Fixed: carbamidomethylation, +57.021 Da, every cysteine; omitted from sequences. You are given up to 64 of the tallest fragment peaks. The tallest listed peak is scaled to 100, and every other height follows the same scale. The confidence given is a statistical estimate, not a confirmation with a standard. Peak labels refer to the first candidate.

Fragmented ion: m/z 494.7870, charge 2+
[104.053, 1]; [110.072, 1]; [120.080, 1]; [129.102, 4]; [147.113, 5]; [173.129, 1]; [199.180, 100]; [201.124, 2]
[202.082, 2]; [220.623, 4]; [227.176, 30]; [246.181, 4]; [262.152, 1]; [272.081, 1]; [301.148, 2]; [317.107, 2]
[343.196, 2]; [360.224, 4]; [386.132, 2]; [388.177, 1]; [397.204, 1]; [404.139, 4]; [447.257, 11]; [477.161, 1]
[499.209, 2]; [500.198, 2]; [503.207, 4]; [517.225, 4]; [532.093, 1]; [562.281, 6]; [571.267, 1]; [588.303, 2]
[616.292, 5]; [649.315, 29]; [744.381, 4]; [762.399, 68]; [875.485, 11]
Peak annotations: 147.113 [y(1)], 246.181 [y(2)], 360.224 [y(3)], 447.257 [y(4)], 562.281 [y(5)], 649.315 [y(6)], 762.399 [y(7)], 875.485 [y(8)], 227.176 [b(2)], 129.102 [y(1)-H2O], 343.196 [y(3)-NH3], 199.180 [a(2)], 173.129 [int. LS-CO], 201.124 [int. LS], 202.082 [int. SN], 301.148 [int. SNV], 317.107 [int. DSN], 404.139 [int. SDSN]
Ranked matches: {"IILSDSNVK": "near certain, 99%"}
Formula: C43H77N11O15
Calculated monoisotopic mass: 987.5601 Da
Precursor mass error: -0.6 ppm
Cleavages seen: 8 of 8
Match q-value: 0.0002
Order not fixed by the main ion series: none

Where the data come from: Protease: trypsin. Instrument = Orbitrap Fusion. Processing: isotope clusters collapsed and converted to charge 1; other peaks left as measured.